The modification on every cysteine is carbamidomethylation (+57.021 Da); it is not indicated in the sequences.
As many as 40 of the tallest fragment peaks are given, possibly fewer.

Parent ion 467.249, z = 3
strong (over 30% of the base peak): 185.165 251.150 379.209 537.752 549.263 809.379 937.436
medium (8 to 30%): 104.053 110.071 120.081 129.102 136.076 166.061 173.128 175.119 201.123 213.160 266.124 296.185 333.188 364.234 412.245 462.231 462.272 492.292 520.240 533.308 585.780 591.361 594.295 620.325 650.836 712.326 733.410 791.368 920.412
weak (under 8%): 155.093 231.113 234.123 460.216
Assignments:
  175.119 y1 +R
  333.188 y3 +TG
  462.231 y4 +E
  549.263 y5 +S
  712.326 y6 +Y
  809.379 y7 +P
  937.436 y8 +Q
  537.752 y9 2+ +H
  594.295 y10 2+ +I
  650.836 y11 2+ +L
  213.160 b2 +VL
  591.361 b5 +IHQ
  296.185 b5 2+
  791.368 y7-H2O
  920.412 y8-NH3
  460.216 y8-H2O 2+
  585.780 y10-NH3 2+
  185.165 a2
  251.150 IH internal
  266.124 HQ internal
  364.234 LIH internal
  379.209 IHQ internal
  492.292 LIHQ internal
  110.071 imm H
  136.076 imm Y
Call: VLIHQPYSETGR
Match probability: 99%
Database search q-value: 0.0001; Protein match: ATP-dependent Clp protease proteolytic subunit (clpP, A0ABY3GS82); Location: 143-154

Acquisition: The digestion used trypsin. Note that the data were acquired on Orbitrap Exploris 480 with HCD fragmentation.